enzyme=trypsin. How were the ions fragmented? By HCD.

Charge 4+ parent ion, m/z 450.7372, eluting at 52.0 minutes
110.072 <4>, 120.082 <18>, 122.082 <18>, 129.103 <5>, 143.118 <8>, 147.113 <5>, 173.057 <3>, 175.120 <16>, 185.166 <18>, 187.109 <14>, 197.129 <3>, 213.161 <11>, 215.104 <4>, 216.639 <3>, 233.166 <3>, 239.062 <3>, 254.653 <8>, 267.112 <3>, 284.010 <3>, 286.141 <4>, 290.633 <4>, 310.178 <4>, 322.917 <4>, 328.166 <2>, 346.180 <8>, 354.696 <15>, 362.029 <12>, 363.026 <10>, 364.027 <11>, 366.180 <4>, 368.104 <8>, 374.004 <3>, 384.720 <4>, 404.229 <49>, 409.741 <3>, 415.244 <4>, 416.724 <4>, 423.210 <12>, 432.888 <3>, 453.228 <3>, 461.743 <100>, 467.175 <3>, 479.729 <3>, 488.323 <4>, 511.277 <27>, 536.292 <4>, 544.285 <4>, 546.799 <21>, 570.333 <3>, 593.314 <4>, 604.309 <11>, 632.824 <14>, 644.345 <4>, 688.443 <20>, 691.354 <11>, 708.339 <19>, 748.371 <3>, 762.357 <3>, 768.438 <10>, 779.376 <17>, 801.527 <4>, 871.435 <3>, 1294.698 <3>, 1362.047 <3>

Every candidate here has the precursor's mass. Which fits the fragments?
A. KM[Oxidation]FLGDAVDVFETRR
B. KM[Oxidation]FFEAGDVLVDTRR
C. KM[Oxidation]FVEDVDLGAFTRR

Answer: A, KM[Oxidation]FLGDAVDVFETRR.

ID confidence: high
Ion assignments:
F immonium: 120.082
int GD: 173.057
y1+: 175.120
int VD-CO: 187.109
int VD: 215.104
y3++: 216.639
int LGD: 286.141
y5-NH3++: 346.180
y5++: 354.696
y6++: 404.229
y3-NH3+: 415.244
b3+: 423.210
y7-NH3++: 453.228
y7++: 461.743
y8++: 511.277
b4+: 536.292
y4-NH3+: 544.285
y9++: 546.799
b5+: 593.314
y10++: 604.309
y11++: 632.824
b6-CH4SO+: 644.345
y5-NH3+: 691.354
b6+: 708.339
b7-NH3+: 762.357
b7+: 779.376